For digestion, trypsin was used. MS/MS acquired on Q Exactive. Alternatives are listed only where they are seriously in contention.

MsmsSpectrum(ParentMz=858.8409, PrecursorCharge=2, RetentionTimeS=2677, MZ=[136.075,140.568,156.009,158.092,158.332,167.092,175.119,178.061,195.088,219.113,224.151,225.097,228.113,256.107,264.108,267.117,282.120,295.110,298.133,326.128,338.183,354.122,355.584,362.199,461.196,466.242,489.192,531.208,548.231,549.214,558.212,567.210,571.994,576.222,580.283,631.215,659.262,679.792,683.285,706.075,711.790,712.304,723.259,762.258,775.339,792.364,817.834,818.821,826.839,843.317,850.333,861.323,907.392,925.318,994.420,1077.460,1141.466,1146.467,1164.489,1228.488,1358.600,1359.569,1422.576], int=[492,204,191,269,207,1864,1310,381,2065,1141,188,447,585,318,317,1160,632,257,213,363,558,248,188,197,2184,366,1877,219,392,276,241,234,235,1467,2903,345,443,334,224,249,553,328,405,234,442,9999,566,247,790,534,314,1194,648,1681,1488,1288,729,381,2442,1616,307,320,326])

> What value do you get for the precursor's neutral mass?
1715.667 Da, the result of (m/z minus 1.00728) times 2.

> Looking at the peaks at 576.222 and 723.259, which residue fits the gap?
The distance between the peaks is 147.037, which fits the residue mass of methionine (M) with oxidation, 147.035.

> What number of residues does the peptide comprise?
14 residues.

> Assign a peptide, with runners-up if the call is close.
YMGHSM(ox)SDPDNQYR
Match confidence: almost certain

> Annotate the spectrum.
y6 at 792.364, y4 at 580.283, y10-CH4SO at 1164.489, a4 at 461.196, int GH at 195.088, b4 at 489.192, int GH-CO at 167.092, b8 at 925.318, y10 at 1228.488, y8 at 994.420, b5 at 576.222, y1 at 175.119, y9-CH4SO at 1077.460, b8-CH4SO at 861.323, a2 at 267.117, precursor-CH4SO 2+ at 826.839, y9 at 1141.466, y7 at 907.392, int GHS at 282.120, y2 at 338.183, y12 2+ at 711.790, imm Y at 136.075, int HS at 225.097, b6-CH4SO at 659.262, y6-NH3 at 775.339, b6 at 723.259, a5 at 548.231, y3 at 466.242, int MGH at 326.128, y12-CH4SO 2+ at 679.792, y12 at 1422.576, int GHS-H2O at 264.108, precursor-NH3 2+ at 850.333, y1-NH3 at 158.092, b2 at 295.110, b5-H2O at 558.212, y11 2+ at 683.285